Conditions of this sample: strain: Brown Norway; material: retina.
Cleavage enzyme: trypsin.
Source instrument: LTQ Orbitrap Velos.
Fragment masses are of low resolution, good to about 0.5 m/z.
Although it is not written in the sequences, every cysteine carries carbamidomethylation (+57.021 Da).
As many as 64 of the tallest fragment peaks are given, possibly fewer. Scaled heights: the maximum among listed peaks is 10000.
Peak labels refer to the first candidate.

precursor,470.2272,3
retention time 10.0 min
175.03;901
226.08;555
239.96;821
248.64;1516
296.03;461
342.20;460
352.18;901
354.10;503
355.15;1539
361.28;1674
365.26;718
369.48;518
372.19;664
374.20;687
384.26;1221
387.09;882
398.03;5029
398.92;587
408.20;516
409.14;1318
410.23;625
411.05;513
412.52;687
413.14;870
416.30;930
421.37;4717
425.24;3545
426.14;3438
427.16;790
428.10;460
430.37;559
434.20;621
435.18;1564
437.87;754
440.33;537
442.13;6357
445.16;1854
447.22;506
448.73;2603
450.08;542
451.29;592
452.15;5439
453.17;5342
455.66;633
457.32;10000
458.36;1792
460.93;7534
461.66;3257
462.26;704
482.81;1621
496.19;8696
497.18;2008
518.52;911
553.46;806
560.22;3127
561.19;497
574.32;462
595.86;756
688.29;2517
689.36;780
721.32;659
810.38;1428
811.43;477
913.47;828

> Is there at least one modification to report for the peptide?
Negative.

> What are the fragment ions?
* 175.03 = y1 +R
* 374.20 = y3 +AQ
* 445.16 = y4 +A
* 560.22 = y5 +D
* 688.29 = y6 +Q
* 409.14 = y7++ +Q
* 913.47 = y8 +P
* 457.32 = y8++
* 496.19 = b4
* 248.64 = b4++
* 721.32 = b6 +PQ
* 361.28 = b6++
* 425.24 = b7++ +Q
* 482.81 = b8++ +D
* 518.52 = b9++ +A
* 352.18 = b6-H2O++
* 416.30 = b7-H2O++
* 497.18 = b4 iso1
* 561.19 = y5 iso1
* 689.36 = y6 iso1

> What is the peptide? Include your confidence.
{"HRSDPQQDAAQR": "99%"}

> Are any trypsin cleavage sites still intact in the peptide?
The peptide has 1, after R2.

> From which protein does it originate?
Calcium-binding protein 4 (Cabp4, A6HYU1), residues 95 to 106.

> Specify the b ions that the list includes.
b4, b6, b7, b8 and b9.

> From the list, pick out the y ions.
y1, y3, y4, y5, y6, y7 and y8.